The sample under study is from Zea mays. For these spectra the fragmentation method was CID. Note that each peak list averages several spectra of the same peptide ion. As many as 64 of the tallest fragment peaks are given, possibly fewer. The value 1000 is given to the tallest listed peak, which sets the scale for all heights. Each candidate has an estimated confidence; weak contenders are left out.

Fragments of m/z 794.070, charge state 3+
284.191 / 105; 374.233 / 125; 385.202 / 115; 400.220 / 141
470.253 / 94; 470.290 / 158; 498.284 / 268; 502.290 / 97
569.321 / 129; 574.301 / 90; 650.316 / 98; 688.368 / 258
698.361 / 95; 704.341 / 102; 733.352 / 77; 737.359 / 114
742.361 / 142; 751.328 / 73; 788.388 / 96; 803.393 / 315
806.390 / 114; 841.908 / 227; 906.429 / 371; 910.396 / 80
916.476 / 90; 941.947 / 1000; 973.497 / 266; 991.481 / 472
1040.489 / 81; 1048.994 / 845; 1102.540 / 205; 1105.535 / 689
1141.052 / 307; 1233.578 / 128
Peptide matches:
1. VALDVAEAQHLMEGLDWQGAVK | secure, 99%
PTMs: none
Elemental formula: C105H166N28O33S
Share of listed intensity explained: 92%
Peak assignments:
284.19	b3
374.23	y4
470.29	a5
498.28	b5
502.29	y5
569.32	b6
574.30	b11++
688.37	y6
698.36	b7
704.34	b13++
733.35	y13-H2O++
737.36	y20+++
742.36	y13++
788.39	p-NH3+++
803.39	y7
806.39	y14++
841.91	y15++
906.43	y16++
916.48	y8
941.95	y17++
973.50	y9
991.48	y18++
1040.49	y19-NH3++
1048.99	y19++
1102.54	y10
1105.54	y20++
1141.05	y21++
1233.58	y11